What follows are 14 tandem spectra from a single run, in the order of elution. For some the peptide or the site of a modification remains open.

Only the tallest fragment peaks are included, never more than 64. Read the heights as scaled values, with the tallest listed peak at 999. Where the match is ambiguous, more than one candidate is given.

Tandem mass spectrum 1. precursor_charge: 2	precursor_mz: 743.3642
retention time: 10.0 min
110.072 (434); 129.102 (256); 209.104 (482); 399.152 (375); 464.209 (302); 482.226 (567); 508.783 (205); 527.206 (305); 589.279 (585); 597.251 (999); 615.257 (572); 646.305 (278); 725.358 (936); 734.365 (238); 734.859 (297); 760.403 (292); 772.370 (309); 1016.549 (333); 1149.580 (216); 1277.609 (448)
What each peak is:
110.072	H immonium
209.104	b2
734.365	parent-H2O^2+
734.859	parent-NH3^2+
1149.580	y11
1277.609	y12
Possible identities:
1. HAQEQYQLAGGGAR (weak, 55%)
2. other (weak, 45%)

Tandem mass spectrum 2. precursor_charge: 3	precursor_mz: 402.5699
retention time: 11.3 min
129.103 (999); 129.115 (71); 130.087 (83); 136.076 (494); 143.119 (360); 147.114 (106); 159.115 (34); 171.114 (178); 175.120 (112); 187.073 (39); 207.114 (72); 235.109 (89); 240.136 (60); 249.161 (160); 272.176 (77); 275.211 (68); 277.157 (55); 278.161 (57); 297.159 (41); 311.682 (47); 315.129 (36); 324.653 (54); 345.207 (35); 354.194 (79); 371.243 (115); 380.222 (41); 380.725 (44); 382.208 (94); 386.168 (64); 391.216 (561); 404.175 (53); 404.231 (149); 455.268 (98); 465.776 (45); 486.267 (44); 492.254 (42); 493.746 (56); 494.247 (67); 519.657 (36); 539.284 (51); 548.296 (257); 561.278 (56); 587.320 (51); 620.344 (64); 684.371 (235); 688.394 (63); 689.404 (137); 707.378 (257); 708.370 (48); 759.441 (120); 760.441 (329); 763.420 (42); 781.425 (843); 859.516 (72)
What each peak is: none made
Possible identities: not identified

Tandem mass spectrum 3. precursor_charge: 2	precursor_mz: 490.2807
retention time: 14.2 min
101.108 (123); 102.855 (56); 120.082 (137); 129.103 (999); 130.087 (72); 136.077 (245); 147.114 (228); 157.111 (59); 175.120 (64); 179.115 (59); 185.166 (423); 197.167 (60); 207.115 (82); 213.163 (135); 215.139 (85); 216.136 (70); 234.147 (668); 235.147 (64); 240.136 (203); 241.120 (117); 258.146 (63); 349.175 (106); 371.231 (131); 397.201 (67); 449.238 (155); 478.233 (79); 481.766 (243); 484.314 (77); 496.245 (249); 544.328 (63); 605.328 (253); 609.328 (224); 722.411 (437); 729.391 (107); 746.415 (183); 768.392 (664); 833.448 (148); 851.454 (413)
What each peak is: none made
Possible identities: unidentified

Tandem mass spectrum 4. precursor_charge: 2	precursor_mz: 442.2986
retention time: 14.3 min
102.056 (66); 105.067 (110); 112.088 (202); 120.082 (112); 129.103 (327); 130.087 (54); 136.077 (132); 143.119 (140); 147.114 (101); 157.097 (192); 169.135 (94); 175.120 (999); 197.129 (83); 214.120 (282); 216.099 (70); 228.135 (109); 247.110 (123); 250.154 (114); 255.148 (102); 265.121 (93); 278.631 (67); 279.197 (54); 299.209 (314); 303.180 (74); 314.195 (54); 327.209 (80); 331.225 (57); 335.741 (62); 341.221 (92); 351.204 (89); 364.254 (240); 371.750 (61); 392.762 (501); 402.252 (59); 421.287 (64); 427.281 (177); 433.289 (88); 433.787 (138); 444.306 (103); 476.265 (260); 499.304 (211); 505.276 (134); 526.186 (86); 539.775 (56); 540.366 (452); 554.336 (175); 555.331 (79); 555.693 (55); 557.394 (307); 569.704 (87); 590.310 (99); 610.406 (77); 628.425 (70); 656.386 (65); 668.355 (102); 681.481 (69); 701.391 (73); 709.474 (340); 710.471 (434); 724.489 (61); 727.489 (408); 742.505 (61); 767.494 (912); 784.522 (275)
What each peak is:
112.088	R-NH3 immonium
129.103	a2
157.097	b2
175.120	y1
214.120	b3
228.135	internal GGI
279.197	y4^2+
299.209	a4
314.195	y2-NH3
327.209	b4
331.225	y2
335.741	y5^2+
341.221	internal GGIL
364.254	y6^2+
392.762	y7^2+
427.281	y3-NH3
433.289	parent-H2O^2+
433.787	parent-NH3^2+
444.306	y3
540.366	y4-NH3
557.394	y4
681.481	a7
709.474	b7
710.471	y6-NH3
727.489	y6
767.494	y7-NH3
784.522	y7
Possible identities:
1. VGGILLRR (very strong, 98%)
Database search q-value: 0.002 | Residues the ladder does not order: none

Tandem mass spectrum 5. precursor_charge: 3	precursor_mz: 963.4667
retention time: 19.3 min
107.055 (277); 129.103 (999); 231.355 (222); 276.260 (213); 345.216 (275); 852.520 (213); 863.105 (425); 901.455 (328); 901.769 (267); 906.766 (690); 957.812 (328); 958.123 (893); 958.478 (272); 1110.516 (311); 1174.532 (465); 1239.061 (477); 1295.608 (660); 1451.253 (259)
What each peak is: none made
Possible identities: no confident match

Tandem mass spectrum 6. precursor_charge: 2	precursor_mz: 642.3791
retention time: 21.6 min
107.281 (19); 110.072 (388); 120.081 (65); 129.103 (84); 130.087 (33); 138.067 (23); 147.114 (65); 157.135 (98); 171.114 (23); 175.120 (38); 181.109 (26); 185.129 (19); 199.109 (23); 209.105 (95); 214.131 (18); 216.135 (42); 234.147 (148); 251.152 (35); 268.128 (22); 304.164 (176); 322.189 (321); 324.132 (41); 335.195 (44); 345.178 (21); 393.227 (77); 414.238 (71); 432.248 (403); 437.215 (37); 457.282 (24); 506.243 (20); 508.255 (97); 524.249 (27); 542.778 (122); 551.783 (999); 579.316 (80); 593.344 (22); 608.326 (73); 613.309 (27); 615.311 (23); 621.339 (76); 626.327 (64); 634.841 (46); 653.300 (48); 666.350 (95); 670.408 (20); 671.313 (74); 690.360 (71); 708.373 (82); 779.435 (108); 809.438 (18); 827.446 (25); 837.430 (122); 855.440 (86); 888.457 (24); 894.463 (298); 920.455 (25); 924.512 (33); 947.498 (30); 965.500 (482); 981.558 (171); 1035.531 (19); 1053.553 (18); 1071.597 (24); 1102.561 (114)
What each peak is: none made
Possible identities: no confident match

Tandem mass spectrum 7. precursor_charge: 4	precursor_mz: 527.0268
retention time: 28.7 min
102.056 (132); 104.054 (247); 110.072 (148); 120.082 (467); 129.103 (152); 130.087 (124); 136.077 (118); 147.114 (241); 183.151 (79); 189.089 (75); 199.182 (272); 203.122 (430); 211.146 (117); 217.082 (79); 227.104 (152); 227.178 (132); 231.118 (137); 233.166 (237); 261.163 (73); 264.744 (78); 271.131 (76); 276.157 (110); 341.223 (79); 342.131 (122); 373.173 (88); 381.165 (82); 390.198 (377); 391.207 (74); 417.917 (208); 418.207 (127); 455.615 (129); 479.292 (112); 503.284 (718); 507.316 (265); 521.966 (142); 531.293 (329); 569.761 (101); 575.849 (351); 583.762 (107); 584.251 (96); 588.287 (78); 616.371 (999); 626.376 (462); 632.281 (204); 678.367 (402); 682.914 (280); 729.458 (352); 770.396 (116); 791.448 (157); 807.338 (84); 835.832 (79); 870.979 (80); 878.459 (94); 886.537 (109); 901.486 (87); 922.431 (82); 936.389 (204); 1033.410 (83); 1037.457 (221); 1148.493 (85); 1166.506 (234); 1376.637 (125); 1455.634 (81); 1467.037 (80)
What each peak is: none made
Possible identities: no reliable match

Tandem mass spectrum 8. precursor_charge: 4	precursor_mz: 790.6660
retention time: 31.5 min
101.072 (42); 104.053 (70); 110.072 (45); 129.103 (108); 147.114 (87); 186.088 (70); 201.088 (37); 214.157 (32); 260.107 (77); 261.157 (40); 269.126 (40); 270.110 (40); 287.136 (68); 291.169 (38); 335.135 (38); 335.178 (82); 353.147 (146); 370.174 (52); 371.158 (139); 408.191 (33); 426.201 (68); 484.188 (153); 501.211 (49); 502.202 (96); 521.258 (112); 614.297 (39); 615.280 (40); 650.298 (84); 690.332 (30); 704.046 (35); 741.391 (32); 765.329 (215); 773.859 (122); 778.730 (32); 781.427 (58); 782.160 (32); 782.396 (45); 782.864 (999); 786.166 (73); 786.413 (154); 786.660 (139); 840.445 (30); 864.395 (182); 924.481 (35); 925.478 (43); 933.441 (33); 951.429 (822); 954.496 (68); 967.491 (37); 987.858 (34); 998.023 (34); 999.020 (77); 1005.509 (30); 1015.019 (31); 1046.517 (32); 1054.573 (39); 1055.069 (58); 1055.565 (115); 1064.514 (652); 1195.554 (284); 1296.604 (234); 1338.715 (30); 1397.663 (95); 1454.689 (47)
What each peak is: none made
Possible identities: no peptide assigned

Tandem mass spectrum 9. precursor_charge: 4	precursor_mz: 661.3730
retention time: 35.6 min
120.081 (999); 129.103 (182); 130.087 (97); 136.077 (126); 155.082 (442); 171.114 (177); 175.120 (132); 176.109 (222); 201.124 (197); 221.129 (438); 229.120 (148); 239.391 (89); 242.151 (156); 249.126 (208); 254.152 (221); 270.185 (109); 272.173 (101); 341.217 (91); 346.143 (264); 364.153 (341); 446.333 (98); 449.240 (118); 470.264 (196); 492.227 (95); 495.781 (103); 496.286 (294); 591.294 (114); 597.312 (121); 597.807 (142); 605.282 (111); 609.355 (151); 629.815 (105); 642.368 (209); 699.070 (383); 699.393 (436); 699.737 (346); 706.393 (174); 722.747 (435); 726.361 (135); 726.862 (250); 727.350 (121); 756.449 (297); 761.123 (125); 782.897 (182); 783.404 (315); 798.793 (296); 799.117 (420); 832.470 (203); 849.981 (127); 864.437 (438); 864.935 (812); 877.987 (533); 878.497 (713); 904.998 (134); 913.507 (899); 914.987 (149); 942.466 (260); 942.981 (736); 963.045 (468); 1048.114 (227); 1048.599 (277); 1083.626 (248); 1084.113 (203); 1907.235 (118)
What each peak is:
120.081	F immonium
175.120	y1
221.129	a2
242.151	internal IAG
249.126	b2
270.185	internal GLV
346.143	b3-H2O
364.153	b3
609.355	y18^3+
642.368	y19^3+
699.070	y21^3+
706.393	y13^2+
722.747	y22^3+
756.449	y6
798.793	y24^3+
832.470	y25^3+
877.987	y17^2+
904.998	y18-NH3^2+
913.507	y18^2+
963.045	y19^2+
1048.114	y21^2+
1083.626	y22^2+
Possible identities:
1. FTDIAGLVAGASKGEGLGNKFLAHIR (strong, 90%)
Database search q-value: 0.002 | Residues the ladder does not order: G6-L7, G10-K13, G14-K20, F21-I25

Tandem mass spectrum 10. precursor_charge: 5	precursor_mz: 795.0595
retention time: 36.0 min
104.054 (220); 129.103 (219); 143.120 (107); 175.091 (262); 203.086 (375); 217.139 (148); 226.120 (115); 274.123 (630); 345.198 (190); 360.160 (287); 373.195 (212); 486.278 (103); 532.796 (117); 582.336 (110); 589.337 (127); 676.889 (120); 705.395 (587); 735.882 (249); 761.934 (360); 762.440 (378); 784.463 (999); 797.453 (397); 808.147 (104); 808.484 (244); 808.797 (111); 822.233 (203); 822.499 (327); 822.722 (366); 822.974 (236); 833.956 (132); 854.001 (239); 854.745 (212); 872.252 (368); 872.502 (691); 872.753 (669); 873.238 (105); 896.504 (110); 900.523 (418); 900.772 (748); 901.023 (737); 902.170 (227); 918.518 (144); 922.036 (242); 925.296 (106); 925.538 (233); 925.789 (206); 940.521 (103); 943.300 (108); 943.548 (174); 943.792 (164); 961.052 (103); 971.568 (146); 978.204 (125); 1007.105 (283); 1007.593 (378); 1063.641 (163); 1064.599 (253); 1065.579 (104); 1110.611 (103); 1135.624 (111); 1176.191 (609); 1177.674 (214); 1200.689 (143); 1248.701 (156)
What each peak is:
104.054	M immonium
129.103	y1-H2O
175.091	a2
203.086	b2
274.123	b3
345.198	a4
373.195	b4
486.278	b5
784.463	y22^3+
808.147	y23^3+
808.484	y23^3+ isotope
872.502	y16^2+
922.036	y17^2+
971.568	y18^2+
1007.105	y19^2+
1007.593	y10-H2O
1063.641	y20^2+
1176.191	y22^2+
Possible identities:
1. MAAVLAEPRPELSALAPQLAVVHINPEKIREVIGPGGK (strong, 90%)
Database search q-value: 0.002 | Residues the ladder does not order: M1-A2, A6-L15, P17-Q18, H23-K38

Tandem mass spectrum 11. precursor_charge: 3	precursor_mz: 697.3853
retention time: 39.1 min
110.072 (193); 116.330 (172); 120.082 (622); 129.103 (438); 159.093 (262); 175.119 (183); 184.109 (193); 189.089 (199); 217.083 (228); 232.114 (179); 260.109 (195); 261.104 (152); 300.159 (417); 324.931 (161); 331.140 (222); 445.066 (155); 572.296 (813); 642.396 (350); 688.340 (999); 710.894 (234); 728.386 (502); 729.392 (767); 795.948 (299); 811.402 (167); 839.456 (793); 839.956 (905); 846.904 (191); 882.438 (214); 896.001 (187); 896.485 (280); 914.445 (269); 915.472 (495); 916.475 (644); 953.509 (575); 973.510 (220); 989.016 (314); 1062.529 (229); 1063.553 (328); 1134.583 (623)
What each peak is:
175.119	y1
300.159	b3
710.894	y12^2+
795.948	y14^2+
839.456	y15^2+
839.956	y15^2+ isotope
896.001	y16^2+
953.509	y17^2+
989.016	y18^2+
Possible identities:
1. LADLSGLSLQYIGEIERGR (strong, 90%)
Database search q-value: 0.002 | Residues the ladder does not order: G6-L7, S8-G18

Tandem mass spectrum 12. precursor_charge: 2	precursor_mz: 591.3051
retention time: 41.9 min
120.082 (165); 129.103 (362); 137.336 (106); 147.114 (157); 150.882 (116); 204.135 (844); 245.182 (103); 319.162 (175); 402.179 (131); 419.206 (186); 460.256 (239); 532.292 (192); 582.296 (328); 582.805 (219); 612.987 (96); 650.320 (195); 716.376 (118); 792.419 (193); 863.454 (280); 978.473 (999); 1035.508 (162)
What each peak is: none made
Possible identities: unassigned

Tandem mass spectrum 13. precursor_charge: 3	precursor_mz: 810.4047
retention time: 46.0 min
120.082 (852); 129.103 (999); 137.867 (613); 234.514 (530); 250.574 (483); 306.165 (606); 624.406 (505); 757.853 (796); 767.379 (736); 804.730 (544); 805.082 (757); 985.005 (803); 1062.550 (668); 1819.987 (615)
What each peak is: none made
Possible identities: no reliable match

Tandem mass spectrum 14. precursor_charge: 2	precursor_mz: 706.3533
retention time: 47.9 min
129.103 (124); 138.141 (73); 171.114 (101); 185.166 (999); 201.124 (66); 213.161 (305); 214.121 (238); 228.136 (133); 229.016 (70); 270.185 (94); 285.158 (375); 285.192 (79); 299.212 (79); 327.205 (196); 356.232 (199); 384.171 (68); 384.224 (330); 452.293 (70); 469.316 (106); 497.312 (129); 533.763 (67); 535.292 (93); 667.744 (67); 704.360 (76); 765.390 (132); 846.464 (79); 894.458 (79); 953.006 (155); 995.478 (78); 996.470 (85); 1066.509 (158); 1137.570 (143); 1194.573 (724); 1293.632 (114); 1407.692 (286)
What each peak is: none made
Possible identities: none found
Part of the spectrum fits: IVGGVAVINVGAATETEMKEK (3+), giving b2 213.161, b4 327.205, b6 497.312, y4 535.292, y8 995.478, y9 1066.509, y11 1194.573, y12 1293.632

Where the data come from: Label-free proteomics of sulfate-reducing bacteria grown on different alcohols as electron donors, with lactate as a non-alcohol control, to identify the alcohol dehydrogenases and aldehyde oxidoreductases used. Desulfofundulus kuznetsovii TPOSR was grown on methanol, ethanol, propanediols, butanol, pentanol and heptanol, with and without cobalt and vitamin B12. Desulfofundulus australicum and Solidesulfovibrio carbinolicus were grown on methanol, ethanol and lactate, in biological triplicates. Sample conditions: material: cells; genotype: wild type; treatment: electron donor: ethanol; dose: 20 mM; medium: sulfate basal medium with cobalt and vitamin B12; time: mid-exponential phase. Digestion was done with trypsin. Mass spectrometer: Orbitrap Exploris 480. Fragmentation method: HCD.